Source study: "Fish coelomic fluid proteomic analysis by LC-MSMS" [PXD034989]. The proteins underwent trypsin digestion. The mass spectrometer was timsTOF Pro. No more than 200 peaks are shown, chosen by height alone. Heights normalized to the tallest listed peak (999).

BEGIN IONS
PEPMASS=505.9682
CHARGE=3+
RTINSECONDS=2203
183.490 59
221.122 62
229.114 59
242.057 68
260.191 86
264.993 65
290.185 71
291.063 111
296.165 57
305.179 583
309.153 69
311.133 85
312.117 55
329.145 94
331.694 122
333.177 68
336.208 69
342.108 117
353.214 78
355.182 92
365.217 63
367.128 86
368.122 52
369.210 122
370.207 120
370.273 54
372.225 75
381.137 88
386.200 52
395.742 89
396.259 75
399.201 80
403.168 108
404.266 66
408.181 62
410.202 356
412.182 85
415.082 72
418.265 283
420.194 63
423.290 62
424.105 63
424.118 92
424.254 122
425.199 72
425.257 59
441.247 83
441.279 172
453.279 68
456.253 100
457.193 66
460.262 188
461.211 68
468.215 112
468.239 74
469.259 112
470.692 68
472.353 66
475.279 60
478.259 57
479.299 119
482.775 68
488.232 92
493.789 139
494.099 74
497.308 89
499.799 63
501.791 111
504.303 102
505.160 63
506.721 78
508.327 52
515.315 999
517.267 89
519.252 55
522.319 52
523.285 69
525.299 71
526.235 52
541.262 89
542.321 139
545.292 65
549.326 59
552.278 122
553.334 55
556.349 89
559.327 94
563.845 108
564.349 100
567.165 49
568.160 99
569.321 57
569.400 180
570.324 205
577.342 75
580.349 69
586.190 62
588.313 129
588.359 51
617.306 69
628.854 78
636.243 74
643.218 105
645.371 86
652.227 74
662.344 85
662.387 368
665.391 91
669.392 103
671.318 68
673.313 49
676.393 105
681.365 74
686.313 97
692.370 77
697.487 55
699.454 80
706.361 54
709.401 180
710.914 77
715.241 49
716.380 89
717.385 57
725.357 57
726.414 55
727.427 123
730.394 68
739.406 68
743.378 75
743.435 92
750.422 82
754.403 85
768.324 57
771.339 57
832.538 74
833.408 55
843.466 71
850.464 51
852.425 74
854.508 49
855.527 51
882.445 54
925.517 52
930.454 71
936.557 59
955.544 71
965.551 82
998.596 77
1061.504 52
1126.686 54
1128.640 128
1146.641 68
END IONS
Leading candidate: KLQAEVGKFPLTGK
P(correct): 99%
Modified residues: none | Calculated mass: 1514.8821 Da | Mass error: +0.5 ppm | Matched intensity: 28% | Cleavages seen: 9 of 13 | Measured neutral mass: 1514.883 Da
Ion assignments: 305.179 [y3+] | 311.133 [internal-QAE-H2O] | 329.145 [internal-QAE] | 331.694 [y6++] | 353.214 [b3-NH3+] | 369.210 [internal-PLTG] | 395.742 [y7++] | 418.265 [y4+] | 424.254 [y8++] | 441.279 [b4+] | 497.308 [y5-H2O+] | 515.315 [y5+] | 570.324 [b5+] | 628.854 [y12-H2O++] | 645.371 [y6-NH3+] | 662.387 [y6+] | 669.392 [b6+] | 676.393 [b13-H2O++] | 726.414 [b7+] | 854.508 [b8+] | 1128.640 [y11-H2O+] | 1146.641 [y11+]